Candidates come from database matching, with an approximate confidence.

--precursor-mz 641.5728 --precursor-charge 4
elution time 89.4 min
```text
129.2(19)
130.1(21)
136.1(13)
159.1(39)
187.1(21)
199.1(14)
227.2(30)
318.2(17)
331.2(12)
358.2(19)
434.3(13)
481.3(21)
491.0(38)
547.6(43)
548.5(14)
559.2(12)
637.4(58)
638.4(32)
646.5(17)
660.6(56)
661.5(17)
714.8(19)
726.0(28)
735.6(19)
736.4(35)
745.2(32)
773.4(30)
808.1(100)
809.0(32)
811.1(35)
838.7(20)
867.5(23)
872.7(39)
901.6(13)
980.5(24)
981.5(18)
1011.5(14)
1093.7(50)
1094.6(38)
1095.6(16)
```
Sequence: SQDVGFWEGEVVRELSVEEQIK (0.90)
PTMs: none
Explained intensity: 34%
Bonds covered: 5 of 21
Organism: Mus musculus
Measured neutral mass: 2562.262 Da
Order taken from the database: S1-D3, V4-W7, G9-E10, V11-V17, E18-K22
Assigned peaks:
m/z 646.5: y5+
m/z 714.8: y12++
m/z 808.1: y14++
m/z 872.7: y15++
m/z 331.2: b3+
m/z 129.2: y1-H2O+
m/z 130.1: y1-NH3+
m/z 199.1: b2-NH3+
m/z 736.4: b13-H2O++
m/z 637.4: p-H2O++++
m/z 159.1: immonium W

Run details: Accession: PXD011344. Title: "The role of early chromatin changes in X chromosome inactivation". The sample material stems from Mus musculus. Sample details: strain: TX1072 female embryonic stem cell line or derived clone; material: embryonic stem cell nuclear extract; extract: anti-FLAG immunoprecipitation, on-bead digest. Proteolysis: trypsin. The instrument in this experiment was Orbitrap Fusion; ions were fragmented by HCD. Fragment tolerance: 0.5 m/z.